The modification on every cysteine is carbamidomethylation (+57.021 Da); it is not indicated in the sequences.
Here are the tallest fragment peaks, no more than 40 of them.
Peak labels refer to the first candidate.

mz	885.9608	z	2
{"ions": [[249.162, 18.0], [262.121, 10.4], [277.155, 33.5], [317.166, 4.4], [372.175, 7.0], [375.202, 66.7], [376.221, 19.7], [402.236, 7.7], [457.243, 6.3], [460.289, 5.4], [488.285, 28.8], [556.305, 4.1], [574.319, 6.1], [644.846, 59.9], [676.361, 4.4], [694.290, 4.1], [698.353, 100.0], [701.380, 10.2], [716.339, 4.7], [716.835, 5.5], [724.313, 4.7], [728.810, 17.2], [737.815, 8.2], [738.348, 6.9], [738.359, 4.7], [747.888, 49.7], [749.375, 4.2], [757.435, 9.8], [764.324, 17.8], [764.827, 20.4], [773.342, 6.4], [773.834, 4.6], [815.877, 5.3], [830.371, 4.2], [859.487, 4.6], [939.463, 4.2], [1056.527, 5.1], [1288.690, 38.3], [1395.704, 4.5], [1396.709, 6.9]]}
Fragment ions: 457.24 = y3 +FYK; 556.31 = y4 +V; 1056.53 = y8; 1395.70 = y11 +PLE; 698.35 = y11(2+); 747.89 = y12(2+) +V; 277.16 = b2 +YI; 376.22 = b3 +V; 249.16 = a2; 372.18 = internal-LEE; 1396.71 = y11 13C
Likeliest peptide: YIVPLEEEELVFYK
ID confidence: high
Mods: none | Elemental formula: C86H127N15O25 | Precursor error: -3.2 ppm | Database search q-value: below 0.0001 | Residues whose order the peaks leave open: Y1-I2, P4-E6, E7-L10, F12-K14

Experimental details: The sample originates from Flavobacterium sp. F52. Sample details: strain: DSM2064 (UW101); material: whole cells; medium: minimal A medium with xyloglucan. Proteins were digested with trypsin. Measurements were performed with Orbitrap Fusion as the instrument.